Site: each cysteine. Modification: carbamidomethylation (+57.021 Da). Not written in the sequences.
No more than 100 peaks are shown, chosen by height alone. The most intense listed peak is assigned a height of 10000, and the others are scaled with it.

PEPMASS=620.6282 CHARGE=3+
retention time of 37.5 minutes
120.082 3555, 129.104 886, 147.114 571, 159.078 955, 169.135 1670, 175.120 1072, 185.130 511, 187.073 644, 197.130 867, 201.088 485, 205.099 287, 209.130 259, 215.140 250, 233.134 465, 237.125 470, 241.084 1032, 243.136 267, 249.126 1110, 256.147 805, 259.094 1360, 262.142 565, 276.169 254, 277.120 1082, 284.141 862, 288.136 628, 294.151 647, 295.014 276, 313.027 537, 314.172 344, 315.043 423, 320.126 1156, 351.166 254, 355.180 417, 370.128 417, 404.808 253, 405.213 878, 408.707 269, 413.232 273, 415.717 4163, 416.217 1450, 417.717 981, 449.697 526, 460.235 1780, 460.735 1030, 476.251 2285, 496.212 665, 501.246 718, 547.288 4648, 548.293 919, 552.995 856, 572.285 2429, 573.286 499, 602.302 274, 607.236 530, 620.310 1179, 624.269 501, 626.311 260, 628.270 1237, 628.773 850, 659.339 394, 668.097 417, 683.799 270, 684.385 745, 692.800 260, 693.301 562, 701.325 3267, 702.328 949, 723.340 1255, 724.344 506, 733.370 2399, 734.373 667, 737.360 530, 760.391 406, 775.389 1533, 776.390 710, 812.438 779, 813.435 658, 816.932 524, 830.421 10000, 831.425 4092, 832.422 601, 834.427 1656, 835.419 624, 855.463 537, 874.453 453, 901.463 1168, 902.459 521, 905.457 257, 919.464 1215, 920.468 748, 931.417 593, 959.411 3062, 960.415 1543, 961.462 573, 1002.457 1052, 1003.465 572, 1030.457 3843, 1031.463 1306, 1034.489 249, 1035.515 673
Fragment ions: y1 175.120, y3 405.213, y4 476.251, y5 547.288, y6 733.370, y7 830.421, y7(2+) 415.717, y8 901.463, b5 501.246, b6 572.285, b7 701.325, b7(2+) 351.166, b9 959.411, b10 1030.457, b13-H2O(2+) 683.799, a9 931.417, a10 1002.457, int. TG 159.078, int. DA 187.073, int. AE 201.088, int. EE-H2O 241.084, int. PW-CO 256.147, int. EE 259.094, int. PW 284.141, int. APW 355.180, y7(2+) M+1 416.217, y5 M+1 548.293, b6 M+1 573.286, b7 M+1 702.328, y6 M+1 734.373, y7 M+1 831.425, y7 M+2 832.422, y8 M+1 902.459, b9 M+1 960.415, a10 M+1 1003.465, b10 M+1 1031.463
Top candidate: RDATGAEEEAPWAATER
Confidence in the match: very strong
Modified residues: none
Intensity explained: 58%
Bonds covered: 10 of 16
Organism: Homo sapiens
Measured neutral mass: 1858.863 Da

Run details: The sample was prepared from Homo sapiens. How were the ions fragmented? By HCD.